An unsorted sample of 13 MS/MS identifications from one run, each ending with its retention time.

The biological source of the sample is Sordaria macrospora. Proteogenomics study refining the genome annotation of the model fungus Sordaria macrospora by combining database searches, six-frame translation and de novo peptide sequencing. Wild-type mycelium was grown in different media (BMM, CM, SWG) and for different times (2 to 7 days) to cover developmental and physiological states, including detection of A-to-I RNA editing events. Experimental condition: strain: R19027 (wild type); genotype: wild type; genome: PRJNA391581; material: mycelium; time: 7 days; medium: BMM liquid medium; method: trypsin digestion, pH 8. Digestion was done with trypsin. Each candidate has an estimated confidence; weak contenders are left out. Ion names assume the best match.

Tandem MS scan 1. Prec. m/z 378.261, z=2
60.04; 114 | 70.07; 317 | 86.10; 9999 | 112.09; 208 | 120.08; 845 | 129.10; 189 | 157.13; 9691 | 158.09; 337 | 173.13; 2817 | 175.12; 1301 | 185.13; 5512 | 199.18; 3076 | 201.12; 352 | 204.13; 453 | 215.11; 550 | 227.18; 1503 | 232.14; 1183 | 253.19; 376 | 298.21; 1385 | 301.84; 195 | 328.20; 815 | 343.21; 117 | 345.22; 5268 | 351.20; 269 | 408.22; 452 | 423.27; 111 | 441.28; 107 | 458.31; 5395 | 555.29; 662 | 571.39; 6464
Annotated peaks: 175.12 [y1] | 232.14 [y2] | 345.22 [y3] | 458.31 [y4] | 571.39 [y5] | 185.13 [b2] | 298.21 [b3] | 158.09 [y1-NH3] | 215.11 [y2-NH3] | 328.20 [y3-NH3] | 441.28 [y4-NH3] | 157.13 [a2] | 199.18 [internal LL-CO] | 227.18 [internal LL] | 86.10 [imm(L/I)] | 112.09 [imm(R-NH3)]
Peptide: ALLILGR
Match probability: 99%
Recorded at 48.9 min

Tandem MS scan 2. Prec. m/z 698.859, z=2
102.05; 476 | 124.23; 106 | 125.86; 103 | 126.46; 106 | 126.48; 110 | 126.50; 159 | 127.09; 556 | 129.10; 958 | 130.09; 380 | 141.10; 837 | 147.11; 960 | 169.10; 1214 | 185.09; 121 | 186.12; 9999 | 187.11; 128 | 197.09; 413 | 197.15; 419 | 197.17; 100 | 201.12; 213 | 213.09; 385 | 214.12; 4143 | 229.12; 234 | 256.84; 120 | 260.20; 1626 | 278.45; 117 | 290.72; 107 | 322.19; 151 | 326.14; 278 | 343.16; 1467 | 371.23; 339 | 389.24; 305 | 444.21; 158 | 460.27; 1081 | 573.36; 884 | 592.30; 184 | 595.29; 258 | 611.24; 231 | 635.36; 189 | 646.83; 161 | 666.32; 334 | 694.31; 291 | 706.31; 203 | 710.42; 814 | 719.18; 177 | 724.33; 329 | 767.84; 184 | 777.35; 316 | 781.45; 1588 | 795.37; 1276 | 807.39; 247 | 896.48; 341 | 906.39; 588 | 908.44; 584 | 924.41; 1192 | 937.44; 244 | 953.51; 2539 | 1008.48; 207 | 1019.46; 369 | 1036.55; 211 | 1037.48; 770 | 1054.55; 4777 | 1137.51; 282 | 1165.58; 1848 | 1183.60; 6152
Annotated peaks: 147.11 [y1] | 260.20 [y2] | 389.24 [y3] | 460.27 [y4] | 573.36 [y5] | 710.42 [y6] | 781.45 [y7] | 896.48 [y8] | 953.51 [y9] | 1054.55 [y10] | 1183.60 [y11] | 592.30 [y11++] | 214.12 [b2] | 343.16 [b3] | 444.21 [b4] | 937.44 [b9] | 1008.48 [b10] | 1137.51 [b11] | 129.10 [y1-H2O] | 130.09 [y1-NH3] | 371.23 [y3-H2O] | 1036.55 [y10-H2O] | 1165.58 [y11-H2O] | 197.09 [b2-NH3] | 326.14 [b3-NH3] | 186.12 [a2] | 201.12 [internal VE-CO] | 229.12 [internal VE] | 322.19 [internal AHL]
Peptide: NVETGDAHLAELK
Match probability: 99%
Recorded at 25.5 min

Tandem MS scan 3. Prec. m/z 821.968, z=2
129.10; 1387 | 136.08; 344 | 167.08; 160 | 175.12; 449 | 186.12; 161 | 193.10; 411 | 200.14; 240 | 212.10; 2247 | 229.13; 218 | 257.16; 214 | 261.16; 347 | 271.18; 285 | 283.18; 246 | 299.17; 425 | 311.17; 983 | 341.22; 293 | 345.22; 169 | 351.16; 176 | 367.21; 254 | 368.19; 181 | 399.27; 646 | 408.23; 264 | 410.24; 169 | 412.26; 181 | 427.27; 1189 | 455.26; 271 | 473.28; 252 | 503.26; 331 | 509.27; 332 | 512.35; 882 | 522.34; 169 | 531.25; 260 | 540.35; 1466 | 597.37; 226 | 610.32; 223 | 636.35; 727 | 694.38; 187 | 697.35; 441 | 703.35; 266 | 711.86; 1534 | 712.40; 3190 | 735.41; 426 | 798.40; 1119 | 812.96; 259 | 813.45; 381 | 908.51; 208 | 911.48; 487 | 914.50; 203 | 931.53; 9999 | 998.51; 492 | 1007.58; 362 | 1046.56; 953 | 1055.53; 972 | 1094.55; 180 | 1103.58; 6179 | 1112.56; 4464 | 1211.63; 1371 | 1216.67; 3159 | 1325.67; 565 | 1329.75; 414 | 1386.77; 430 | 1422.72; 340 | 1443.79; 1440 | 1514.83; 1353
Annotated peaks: 175.12 [y1] | 345.22 [y3] | 473.28 [y4] | 636.35 [y5] | 735.41 [y6] | 931.53 [y8] | 1046.56 [y9] | 1103.58 [y10] | 1216.67 [y11] | 1329.75 [y12] | 1386.77 [y13] | 1443.79 [y14] | 1514.83 [y15] | 200.14 [b2] | 257.16 [b3] | 427.27 [b5] | 540.35 [b6] | 597.37 [b7] | 712.40 [b8] | 908.51 [b10] | 1007.58 [b11] | 914.50 [y8-NH3] | 410.24 [b5-NH3] | 522.34 [b6-H2O] | 694.38 [b8-H2O] | 399.27 [a5] | 512.35 [a6] | 812.96 [p-H2O++] | 813.45 [p-NH3++] | 299.17 [internal QAV] | 341.22 [internal GGLI] | 136.08 [imm(Y)]
Peptide: KAGGLIGDPVVYQAVR
Match probability: 99%
Looks chimeric with: GYPNVGGSITSTTFNK/2 at m/z 821.91, with 261.16 [y2] | 509.27 [y4] | 531.25 [b5] | 610.32 [y5] | 697.35 [y6] | 798.40 [y7] | 911.48 [y8] | 998.51 [y9] | 1055.53 [y10] | 1112.56 [y11] | 1211.63 [y12] | 1325.67 [y13] | 1422.72 [y14]
Recorded at 46.1 min

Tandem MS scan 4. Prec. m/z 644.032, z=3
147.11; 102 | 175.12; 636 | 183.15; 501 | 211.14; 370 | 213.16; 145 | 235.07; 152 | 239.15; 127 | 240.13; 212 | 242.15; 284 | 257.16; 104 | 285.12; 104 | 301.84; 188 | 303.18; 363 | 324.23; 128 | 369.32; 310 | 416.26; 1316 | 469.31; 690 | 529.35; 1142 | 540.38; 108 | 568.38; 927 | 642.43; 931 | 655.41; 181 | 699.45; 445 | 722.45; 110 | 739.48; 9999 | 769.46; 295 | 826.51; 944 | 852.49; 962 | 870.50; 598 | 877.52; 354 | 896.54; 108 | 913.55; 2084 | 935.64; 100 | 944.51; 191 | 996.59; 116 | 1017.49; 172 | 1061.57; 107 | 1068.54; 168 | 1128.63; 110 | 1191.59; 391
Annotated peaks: 175.12 [y1] | 303.18 [y2] | 416.26 [y3] | 529.35 [y4] | 642.43 [y5] | 739.48 [y6] | 826.51 [y7] | 913.55 [y8] | 257.16 [b2] | 469.31 [b4] | 568.38 [b5] | 655.41 [b6] | 769.46 [b8] | 870.50 [b9] | 722.45 [y6-NH3] | 996.59 [y9-CH4SO] | 239.15 [b2-H2O] | 240.13 [b2-NH3] | 852.49 [b9-H2O] | 183.15 [internal PL-CO] | 211.14 [internal PL] | 213.16 [internal IV] | 235.07 [internal M(ox)S] | 242.15 [internal QI] | 324.23 [internal PLI]
Peptide: KQIVVSGGTM(ox)SSPLILQR
Match probability: 99%
Recorded at 42.0 min

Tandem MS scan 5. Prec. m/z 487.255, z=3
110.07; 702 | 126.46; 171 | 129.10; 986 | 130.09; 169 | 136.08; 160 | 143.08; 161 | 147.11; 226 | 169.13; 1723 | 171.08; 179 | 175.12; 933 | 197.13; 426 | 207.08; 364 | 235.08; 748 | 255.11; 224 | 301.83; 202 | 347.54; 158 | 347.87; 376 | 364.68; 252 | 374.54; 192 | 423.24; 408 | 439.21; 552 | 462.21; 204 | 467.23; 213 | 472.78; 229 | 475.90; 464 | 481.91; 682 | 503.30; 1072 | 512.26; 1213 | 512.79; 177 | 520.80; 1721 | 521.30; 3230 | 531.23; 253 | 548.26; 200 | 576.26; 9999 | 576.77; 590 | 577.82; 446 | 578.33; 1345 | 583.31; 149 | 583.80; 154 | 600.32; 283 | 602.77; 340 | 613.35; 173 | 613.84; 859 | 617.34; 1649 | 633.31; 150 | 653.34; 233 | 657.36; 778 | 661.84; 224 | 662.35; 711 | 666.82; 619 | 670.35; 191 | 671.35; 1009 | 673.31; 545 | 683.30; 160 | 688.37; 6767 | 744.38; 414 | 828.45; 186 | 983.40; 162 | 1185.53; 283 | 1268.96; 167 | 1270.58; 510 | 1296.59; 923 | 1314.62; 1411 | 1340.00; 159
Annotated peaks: 175.12 [y1] | 503.30 [y5] | 617.34 [y6] | 688.37 [y7] | 462.21 [b4] | 576.26 [b5] | 673.31 [b6] | 671.35 [y7-NH3] | 512.26 [b5-CH4SO] | 548.26 [a5] | 169.13 [internal PV-CO] | 197.13 [internal PV] | 207.08 [internal M(ox)S-CO] | 235.08 [internal M(ox)S]
Peptide: RM(ox)SANPVANGGTIR
Match probability: 99%
Recorded at 11.1 min

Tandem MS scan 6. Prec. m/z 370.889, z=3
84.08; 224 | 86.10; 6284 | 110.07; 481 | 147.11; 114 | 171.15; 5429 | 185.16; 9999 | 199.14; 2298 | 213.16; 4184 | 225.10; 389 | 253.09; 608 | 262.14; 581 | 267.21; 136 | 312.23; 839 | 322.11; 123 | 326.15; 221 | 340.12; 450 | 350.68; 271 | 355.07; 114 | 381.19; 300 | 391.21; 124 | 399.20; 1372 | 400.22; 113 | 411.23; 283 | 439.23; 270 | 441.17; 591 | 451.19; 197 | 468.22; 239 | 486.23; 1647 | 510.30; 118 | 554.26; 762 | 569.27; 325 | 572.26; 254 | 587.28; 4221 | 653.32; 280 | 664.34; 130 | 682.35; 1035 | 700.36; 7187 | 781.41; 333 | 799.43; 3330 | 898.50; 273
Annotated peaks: 147.11 [y1] | 262.14 [y2] | 399.20 [y3] | 486.23 [y4] | 587.28 [y5] | 700.36 [y6] | 350.68 [y6++] | 799.43 [y7] | 400.22 [y7++] | 898.50 [y8] | 213.16 [b2] | 312.23 [b3] | 381.19 [y3-H2O] | 468.22 [y4-H2O] | 569.27 [y5-H2O] | 682.35 [y6-H2O] | 781.41 [y7-H2O] | 391.21 [y7-H2O++] | 185.16 [a2] | 171.15 [internal VV-CO] | 199.14 [internal VV] | 225.10 [internal SH] | 253.09 [internal HD] | 322.11 [internal SHD-H2O] | 326.15 [internal TSH] | 340.12 [internal SHD] | 439.23 [internal LTSH] | 441.17 [internal TSHD] | 84.08 [imm(K-NH3)] | 86.10 [imm(L/I)] | 110.07 [imm(H)]
Peptide: VLVVLTSHDK
Match probability: 99%
Recorded at 24.8 min

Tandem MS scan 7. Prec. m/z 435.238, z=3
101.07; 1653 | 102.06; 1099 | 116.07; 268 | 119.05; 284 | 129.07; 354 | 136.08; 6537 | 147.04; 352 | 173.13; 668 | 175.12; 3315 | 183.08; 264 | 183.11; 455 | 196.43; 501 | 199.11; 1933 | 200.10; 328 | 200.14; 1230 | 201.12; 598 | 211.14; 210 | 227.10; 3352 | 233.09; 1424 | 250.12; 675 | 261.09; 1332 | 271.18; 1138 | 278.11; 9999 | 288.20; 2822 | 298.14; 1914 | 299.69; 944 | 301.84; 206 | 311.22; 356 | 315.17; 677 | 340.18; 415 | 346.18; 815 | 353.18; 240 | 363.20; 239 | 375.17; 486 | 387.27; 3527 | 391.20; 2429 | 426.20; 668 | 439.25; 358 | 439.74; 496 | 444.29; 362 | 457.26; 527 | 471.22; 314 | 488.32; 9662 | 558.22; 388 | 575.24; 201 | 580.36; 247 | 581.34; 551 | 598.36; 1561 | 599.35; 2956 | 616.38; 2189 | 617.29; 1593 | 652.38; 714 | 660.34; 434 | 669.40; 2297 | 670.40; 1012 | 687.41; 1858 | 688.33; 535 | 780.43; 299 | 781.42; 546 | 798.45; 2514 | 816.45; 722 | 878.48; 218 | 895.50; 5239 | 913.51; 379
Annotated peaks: 175.12 [y1] | 288.20 [y2] | 387.27 [y3] | 488.32 [y4] | 616.38 [y5] | 687.41 [y6] | 816.45 [y7] | 913.51 [y8] | 457.26 [y8++] | 278.11 [b2] | 391.20 [b3] | 617.29 [b5] | 688.33 [b6] | 271.18 [y2-NH3] | 598.36 [y5-H2O] | 599.35 [y5-NH3] | 299.69 [y5-H2O++] | 669.40 [y6-H2O] | 798.45 [y7-H2O] | 895.50 [y8-H2O] | 261.09 [b2-NH3] | 471.22 [b4-NH3] | 250.12 [a2] | 363.20 [a3] | 660.34 [a6] | 173.13 [internal TV-CO] | 183.11 [internal TV-H2O] | 199.11 [internal PE-CO] | 200.10 [internal AQ] | 201.12 [internal TV] | 211.14 [internal IP] | 227.10 [internal PE] | 298.14 [internal PEA] | 340.18 [internal IPE] | 426.20 [internal PEAQ] | 102.06 [imm(E)] | 136.08 [imm(Y)]
Peptide: YNIPEAQTVIR
Match probability: 99%
Recorded at 46.3 min

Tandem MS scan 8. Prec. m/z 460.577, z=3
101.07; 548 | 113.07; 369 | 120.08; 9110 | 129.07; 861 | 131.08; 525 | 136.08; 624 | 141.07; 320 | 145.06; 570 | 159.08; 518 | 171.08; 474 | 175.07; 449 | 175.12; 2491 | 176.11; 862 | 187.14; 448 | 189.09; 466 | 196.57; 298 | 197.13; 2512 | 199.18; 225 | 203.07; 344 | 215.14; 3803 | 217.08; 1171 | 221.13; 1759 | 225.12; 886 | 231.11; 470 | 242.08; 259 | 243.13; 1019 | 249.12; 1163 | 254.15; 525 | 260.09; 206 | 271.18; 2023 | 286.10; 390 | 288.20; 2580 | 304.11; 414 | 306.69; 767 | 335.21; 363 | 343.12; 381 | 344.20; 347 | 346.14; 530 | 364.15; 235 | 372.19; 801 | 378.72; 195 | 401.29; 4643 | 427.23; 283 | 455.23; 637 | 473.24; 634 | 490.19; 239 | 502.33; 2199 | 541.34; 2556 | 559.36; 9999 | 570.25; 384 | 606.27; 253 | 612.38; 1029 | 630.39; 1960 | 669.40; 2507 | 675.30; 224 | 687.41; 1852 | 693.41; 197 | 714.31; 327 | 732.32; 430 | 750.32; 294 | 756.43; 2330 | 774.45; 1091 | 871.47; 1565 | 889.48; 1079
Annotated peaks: 175.12 [y1] | 288.20 [y2] | 401.29 [y3] | 502.33 [y4] | 559.36 [y5] | 630.39 [y6] | 687.41 [y7] | 774.45 [y8] | 889.48 [y9] | 243.13 [b2] | 606.27 [b5] | 750.32 [b7] | 271.18 [y2-NH3] | 541.34 [y5-H2O] | 612.38 [y6-H2O] | 306.69 [y6-H2O++] | 669.40 [y7-H2O] | 335.21 [y7-H2O++] | 756.43 [y8-H2O] | 378.72 [y8-H2O++] | 871.47 [y9-H2O] | 225.12 [b2-H2O] | 372.19 [b3-H2O] | 473.24 [b4-H2O] | 675.30 [b6-H2O] | 732.32 [b7-H2O] | 215.14 [a2] | 101.07 [internal GA-CO] | 129.07 [internal GA] | 131.08 [internal GT-CO] | 141.07 [internal GT-H2O] | 145.06 [internal SG] | 159.08 [internal GT] | 175.07 [internal DS-CO] | 189.09 [internal TD-CO] | 203.07 [internal DS] | 217.08 [internal TD] | 221.13 [internal FT-CO] | 231.11 [internal FT-H2O] | 242.08 [internal DSG-H2O] | 249.12 [internal FT] | 260.09 [internal DSG] | 286.10 [internal TDS-H2O] | 304.11 [internal TDS] | 346.14 [internal FTD-H2O] | 364.15 [internal FTD] | 120.08 [imm(F)]
Peptide: ELFTDSGAGTLIR
Match probability: 99%
Recorded at 57.6 min

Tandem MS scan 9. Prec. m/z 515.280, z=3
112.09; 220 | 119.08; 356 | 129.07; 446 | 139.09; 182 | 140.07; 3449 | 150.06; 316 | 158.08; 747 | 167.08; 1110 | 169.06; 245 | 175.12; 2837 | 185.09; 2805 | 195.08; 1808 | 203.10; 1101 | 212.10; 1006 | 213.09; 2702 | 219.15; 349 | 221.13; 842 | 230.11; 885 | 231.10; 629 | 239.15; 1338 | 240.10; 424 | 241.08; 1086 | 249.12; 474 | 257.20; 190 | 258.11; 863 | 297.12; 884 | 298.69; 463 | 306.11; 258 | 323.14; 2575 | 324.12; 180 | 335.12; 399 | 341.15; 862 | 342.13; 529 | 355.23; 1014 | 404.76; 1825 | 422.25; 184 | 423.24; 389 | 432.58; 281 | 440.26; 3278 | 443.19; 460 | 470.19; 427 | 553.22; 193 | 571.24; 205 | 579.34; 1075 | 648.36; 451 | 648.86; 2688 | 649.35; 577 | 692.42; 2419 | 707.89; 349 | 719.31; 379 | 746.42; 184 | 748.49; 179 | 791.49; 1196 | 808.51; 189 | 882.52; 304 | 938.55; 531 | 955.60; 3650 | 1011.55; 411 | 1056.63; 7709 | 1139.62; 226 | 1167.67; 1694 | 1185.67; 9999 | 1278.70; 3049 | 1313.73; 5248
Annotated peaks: 175.12 [y1] | 440.26 [y4] | 298.69 [y5++] | 355.23 [y6++] | 808.51 [y7] | 404.76 [y7++] | 1056.63 [y9] | 1185.67 [y10] | 1313.73 [y11] | 707.89 [y12++] | 231.10 [b2] | 422.25 [y4-H2O] | 423.24 [y4-NH3] | 579.34 [y5-NH3] | 692.42 [y6-NH3] | 791.49 [y7-NH3] | 938.55 [y8-NH3] | 1167.67 [y10-H2O] | 648.36 [y11-H2O++] | 648.86 [y11-NH3++] | 213.09 [b2-H2O] | 341.15 [b3-H2O] | 342.13 [b3-NH3] | 470.19 [b4-H2O] | 571.24 [b5-H2O] | 203.10 [a2] | 212.10 [internal TQ-H2O] | 221.13 [internal TF-CO] | 230.11 [internal TQ] | 240.10 [internal QE-H2O] | 249.12 [internal TF] | 258.11 [internal QE] | 112.09 [imm(R-NH3)]
Peptide: ETQETFVIRPPAR
Match probability: 99%
Recorded at 37.3 min

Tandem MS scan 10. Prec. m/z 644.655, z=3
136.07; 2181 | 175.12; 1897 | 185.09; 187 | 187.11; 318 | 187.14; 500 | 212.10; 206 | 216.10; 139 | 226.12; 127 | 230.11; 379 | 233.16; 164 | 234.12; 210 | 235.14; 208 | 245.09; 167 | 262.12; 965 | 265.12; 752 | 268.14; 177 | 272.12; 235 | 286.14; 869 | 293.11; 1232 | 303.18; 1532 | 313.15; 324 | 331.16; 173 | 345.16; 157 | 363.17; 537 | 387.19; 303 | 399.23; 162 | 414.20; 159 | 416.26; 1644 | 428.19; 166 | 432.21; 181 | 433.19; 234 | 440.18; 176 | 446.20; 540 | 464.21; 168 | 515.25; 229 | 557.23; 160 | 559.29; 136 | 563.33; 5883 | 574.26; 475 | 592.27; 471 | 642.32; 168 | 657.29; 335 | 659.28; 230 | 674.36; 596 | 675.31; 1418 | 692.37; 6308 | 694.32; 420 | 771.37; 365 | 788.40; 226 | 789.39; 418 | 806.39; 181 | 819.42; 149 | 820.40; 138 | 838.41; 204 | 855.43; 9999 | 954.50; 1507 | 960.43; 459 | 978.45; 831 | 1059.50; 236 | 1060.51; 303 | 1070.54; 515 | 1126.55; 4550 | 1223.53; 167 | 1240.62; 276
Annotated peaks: 175.12 [y1] | 303.18 [y2] | 416.26 [y3] | 563.33 [y4] | 692.37 [y5] | 855.43 [y6] | 954.50 [y7] | 1126.55 [y9] | 262.12 [b2] | 363.17 [b3] | 464.21 [b4] | 592.27 [b5] | 978.45 [b9] | 399.23 [y3-NH3] | 674.36 [y5-H2O] | 838.41 [y6-NH3] | 245.09 [b2-NH3] | 345.16 [b3-H2O] | 446.20 [b4-H2O] | 574.26 [b5-H2O] | 675.31 [b6-H2O] | 788.40 [b7-H2O] | 960.43 [b9-H2O] | 1059.50 [b10-H2O] | 234.12 [a2] | 212.10 [internal TQ-H2O] | 216.10 [internal NT] | 230.11 [internal TQ] | 265.12 [internal YE-CO] | 293.11 [internal YE] | 313.15 [internal TTQ-H2O] | 331.16 [internal TTQ] | 387.19 [internal TIGD] | 432.21 [internal TTQT] | 440.18 [internal YEF]
Peptide: FNTTQTIGDVYEFIQR
Match probability: 99%
Recorded at 78.9 min

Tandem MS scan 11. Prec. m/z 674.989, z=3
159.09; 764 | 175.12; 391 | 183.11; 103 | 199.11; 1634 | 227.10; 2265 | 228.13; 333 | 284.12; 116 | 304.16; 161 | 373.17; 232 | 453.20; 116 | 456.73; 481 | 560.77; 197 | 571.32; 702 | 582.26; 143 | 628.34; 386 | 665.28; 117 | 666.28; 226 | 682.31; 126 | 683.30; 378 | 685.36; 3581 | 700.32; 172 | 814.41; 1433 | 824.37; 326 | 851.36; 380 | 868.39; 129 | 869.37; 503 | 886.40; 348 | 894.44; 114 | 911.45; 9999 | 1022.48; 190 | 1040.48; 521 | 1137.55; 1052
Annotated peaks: 175.12 [y1] | 304.16 [y2] | 571.32 [y5] | 628.34 [y6] | 685.36 [y7] | 814.41 [y8] | 911.45 [y9] | 1040.48 [y10] | 1137.55 [y11] | 228.13 [b2] | 700.32 [b7] | 886.40 [b8] | 894.44 [y9-NH3] | 1022.48 [y10-H2O] | 560.77 [y11-NH3++] | 453.20 [b5-NH3] | 582.26 [b6-NH3] | 682.31 [b7-H2O] | 683.30 [b7-NH3] | 868.39 [b8-H2O] | 869.37 [b8-NH3] | 199.11 [internal PE-CO] | 227.10 [internal PE] | 284.12 [internal PEG]
Peptide: LNANGETWPEPEGGPGLER
Match probability: 99%
Recorded at 51.1 min

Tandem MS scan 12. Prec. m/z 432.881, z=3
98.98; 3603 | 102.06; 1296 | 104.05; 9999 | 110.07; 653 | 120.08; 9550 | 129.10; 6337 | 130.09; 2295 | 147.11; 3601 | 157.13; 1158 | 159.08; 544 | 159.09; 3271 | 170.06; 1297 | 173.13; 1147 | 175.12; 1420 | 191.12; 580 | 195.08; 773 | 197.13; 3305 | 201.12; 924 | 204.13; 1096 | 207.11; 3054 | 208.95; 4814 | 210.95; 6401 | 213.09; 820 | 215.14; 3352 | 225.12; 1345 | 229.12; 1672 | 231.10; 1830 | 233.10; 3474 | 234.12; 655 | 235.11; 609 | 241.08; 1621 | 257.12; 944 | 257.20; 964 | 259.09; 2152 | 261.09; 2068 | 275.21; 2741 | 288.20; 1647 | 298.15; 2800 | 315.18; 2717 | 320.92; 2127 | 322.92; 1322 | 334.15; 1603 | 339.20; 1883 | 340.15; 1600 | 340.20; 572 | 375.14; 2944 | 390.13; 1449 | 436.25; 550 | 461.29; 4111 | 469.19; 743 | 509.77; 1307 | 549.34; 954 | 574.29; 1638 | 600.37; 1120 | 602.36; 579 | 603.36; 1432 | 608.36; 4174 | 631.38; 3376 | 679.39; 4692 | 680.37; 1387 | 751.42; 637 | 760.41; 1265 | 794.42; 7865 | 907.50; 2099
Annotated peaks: 147.11 [y1] | 275.21 [y2] | 461.29 [y3] | 608.36 [y4] | 679.39 [y5] | 340.20 [y5++] | 794.42 [y6] | 907.50 [y7] | 261.09 [b2] | 390.13 [b3] | 129.10 [y1-H2O] | 130.09 [y1-NH3] | 257.20 [y2-H2O] | 509.77 [y8-H2O++] | 574.29 [y9-H2O++] | 233.10 [a2] | 201.12 [internal ID-CO] | 229.12 [internal ID] | 231.10 [internal EE-CO] | 241.08 [internal EE-H2O] | 259.09 [internal EE] | 315.18 [internal WK] | 102.06 [imm(E)] | 104.05 [imm(M)] | 120.08 [imm(F)] | 159.09 [imm(W)]
Peptide: MEEIDAFWKK
Match probability: 99%
Recorded at 47.1 min

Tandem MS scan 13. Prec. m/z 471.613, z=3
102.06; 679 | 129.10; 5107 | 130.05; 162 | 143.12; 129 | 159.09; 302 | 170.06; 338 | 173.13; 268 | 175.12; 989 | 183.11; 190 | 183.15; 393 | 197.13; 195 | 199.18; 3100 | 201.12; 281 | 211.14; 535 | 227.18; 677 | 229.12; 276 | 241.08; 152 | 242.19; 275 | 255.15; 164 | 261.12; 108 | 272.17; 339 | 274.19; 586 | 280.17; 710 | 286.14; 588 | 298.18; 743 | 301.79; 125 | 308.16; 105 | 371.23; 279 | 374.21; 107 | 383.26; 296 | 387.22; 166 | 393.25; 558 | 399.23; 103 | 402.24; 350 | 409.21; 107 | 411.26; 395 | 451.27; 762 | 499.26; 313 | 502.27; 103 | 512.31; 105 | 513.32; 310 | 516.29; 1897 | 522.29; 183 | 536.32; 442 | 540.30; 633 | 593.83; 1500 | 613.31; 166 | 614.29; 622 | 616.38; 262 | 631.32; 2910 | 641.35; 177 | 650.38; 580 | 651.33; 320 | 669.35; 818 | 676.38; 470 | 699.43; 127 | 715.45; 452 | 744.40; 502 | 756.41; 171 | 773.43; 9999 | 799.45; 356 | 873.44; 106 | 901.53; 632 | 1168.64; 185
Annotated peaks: 175.12 [y1] | 272.17 [y2] | 676.38 [y5] | 773.43 [y6] | 387.22 [y6++] | 901.53 [y7] | 451.27 [y7++] | 536.32 [y9++] | 593.83 [y10++] | 650.38 [y11++] | 227.18 [b2] | 399.23 [b4] | 512.31 [b5] | 255.15 [y2-NH3] | 756.41 [y6-NH3] | 1168.64 [y10-H2O] | 199.18 [a2] | 371.23 [a4] | 201.12 [internal LD-CO] | 229.12 [internal LD] | 242.19 [internal LK] | 261.12 [internal PY] | 286.14 [internal LDG] | 374.21 [internal PYI] | 502.27 [internal PYIQ]
Peptide: LLDGLKPYIQPR
Match probability: 99%
Looks chimeric with: PLSIEELDNQVR/3 at m/z 471.59, with 211.14 [b2] | 274.19 [y2] | 298.18 [b3] | 402.24 [y3] | 411.26 [b4] | 516.29 [y4] | 540.30 [b5] | 631.32 [y5] | 669.35 [b6] | 744.40 [y6]
Recorded at 54.2 min